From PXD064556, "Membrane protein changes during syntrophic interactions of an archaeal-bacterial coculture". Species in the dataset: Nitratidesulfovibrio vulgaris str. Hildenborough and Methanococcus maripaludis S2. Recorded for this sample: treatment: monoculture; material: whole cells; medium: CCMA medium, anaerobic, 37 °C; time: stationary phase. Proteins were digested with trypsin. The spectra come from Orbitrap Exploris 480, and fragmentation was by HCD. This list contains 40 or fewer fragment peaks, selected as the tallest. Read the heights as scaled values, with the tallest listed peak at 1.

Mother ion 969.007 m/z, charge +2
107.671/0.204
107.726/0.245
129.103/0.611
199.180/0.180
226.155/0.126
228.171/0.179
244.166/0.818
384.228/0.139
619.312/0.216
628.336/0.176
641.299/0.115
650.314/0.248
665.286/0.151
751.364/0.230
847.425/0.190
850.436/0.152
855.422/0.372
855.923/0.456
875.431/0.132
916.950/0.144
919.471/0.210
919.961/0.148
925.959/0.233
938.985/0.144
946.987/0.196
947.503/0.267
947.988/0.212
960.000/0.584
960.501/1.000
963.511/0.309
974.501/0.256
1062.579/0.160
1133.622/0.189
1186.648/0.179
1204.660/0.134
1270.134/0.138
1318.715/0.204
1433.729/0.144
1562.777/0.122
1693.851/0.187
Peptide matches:
1. VKFEDNAAVIVTPEGTPK and a sodium ion in place of a proton (+21.982 Da), position not fixed by the fragments (0.90)
Taxon: Methanococcus maripaludis | Observed mass: 1935.999 Da
Peak labels: 129.103 is y1-18, 226.155 is y2-18, 228.171 is b2, 244.166 is y2, 384.228 is y4-18, 619.312 is b5, 650.314 is y6, 751.364 is y7, 847.425 is b16(2+), 850.436 is y8, 855.422 is y16(2+), 855.923 is y16(2+) 13C, 875.431 is b8, 919.471 is y17(2+), 960.000 is precursor-18(2+), 960.501 is precursor-17(2+), 963.511 is y9, 974.501 is b9, 1062.579 is y10, 1133.622 is y11, 1186.648 is b11, 1204.660 is y12, 1318.715 is y13, 1433.729 is y14, 1562.777 is y15, 1693.851 is b16